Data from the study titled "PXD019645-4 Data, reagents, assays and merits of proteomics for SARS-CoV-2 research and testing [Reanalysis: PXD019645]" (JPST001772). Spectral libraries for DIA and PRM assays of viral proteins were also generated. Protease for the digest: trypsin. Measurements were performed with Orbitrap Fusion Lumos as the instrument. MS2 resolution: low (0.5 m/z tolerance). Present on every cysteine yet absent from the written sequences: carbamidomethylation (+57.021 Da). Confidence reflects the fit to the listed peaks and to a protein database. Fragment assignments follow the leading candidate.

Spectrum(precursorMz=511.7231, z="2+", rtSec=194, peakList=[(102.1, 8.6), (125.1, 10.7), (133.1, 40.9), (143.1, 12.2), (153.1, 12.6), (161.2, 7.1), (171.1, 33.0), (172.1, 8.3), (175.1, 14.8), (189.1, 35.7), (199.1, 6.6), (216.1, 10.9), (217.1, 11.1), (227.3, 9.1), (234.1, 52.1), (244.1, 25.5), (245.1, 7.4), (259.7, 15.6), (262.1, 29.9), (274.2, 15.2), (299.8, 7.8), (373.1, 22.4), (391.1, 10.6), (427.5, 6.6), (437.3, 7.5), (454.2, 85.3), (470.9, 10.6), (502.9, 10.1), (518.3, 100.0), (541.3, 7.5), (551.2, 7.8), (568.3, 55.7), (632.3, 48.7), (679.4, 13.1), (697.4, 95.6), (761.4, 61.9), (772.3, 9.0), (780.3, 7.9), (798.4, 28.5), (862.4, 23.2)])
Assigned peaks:
mz,ion
175.1,y1+ +R
274.2,y2+ +V
518.3,y4+ +PM(ox)
259.7,y4++
632.3,y5+ +N
761.4,y6+ +E
862.4,y7+ +T
262.1,b2+ +CT
391.1,b3+ +E
244.1,b2-H2O+
373.1,b3-H2O+
133.1,a1+
234.1,a2+
502.9,p-H2O++
Proposed sequence: CTENPM(ox)VR (firm, 99%)
Modified residues: oxidation on M6; Elemental formula: C39H67N13O15S2; Precursor mass error: -0.4 ppm; Matched intensity: 48%; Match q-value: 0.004; Order not fixed by the main ion series: P5-M6